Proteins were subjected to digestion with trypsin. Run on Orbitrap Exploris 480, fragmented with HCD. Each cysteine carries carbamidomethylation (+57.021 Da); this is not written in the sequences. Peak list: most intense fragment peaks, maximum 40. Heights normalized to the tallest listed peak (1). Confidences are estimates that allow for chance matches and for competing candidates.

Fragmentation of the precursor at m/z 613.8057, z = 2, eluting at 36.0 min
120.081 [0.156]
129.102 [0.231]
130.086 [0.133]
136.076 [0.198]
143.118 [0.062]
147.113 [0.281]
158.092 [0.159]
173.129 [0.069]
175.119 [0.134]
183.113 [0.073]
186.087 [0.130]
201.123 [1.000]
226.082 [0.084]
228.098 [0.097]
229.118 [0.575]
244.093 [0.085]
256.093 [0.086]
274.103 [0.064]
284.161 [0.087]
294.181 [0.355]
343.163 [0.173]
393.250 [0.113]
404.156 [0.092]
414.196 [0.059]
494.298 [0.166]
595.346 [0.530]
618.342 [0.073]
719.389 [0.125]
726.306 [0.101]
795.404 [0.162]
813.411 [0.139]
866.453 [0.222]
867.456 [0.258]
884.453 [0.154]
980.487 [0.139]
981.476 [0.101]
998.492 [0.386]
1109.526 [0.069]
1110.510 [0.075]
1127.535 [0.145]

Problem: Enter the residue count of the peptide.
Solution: Its length is 10 residues.

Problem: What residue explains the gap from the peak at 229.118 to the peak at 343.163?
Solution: The separation is 114.045, consistent with asparagine (N) at residue mass 114.043.

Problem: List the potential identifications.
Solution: VENAW(diox)TTVFK, 0.90

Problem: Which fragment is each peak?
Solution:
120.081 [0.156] imm. F
129.102 [0.231] y1-H2O
130.086 [0.133] y1-NH3
136.076 [0.198] ?
143.118 [0.062] ?
147.113 [0.281] y1
158.092 [0.159] int(NA-CO)
173.129 [0.069] ?
175.119 [0.134] ?
183.113 [0.073] ?
186.087 [0.130] int(NA)
201.123 [1.000] a2
226.082 [0.084] int(EN-H2O)
228.098 [0.097] ?
229.118 [0.575] b2
244.093 [0.085] int(EN)
256.093 [0.086] ?
274.103 [0.064] ?
284.161 [0.087] ?
294.181 [0.355] y2
343.163 [0.173] b3
393.250 [0.113] y3
404.156 [0.092] int(NAW(diox))
414.196 [0.059] b4
494.298 [0.166] y4
595.346 [0.530] y5
618.342 [0.073] ?
719.389 [0.125] ?
726.306 [0.101] ?
795.404 [0.162] y6-H2O
813.411 [0.139] y6
866.453 [0.222] ?
867.456 [0.258] ?
884.453 [0.154] y7
980.487 [0.139] y8-H2O
981.476 [0.101] y8-NH3
998.492 [0.386] y8
1109.526 [0.069] y9-H2O
1110.510 [0.075] y9-NH3
1127.535 [0.145] y9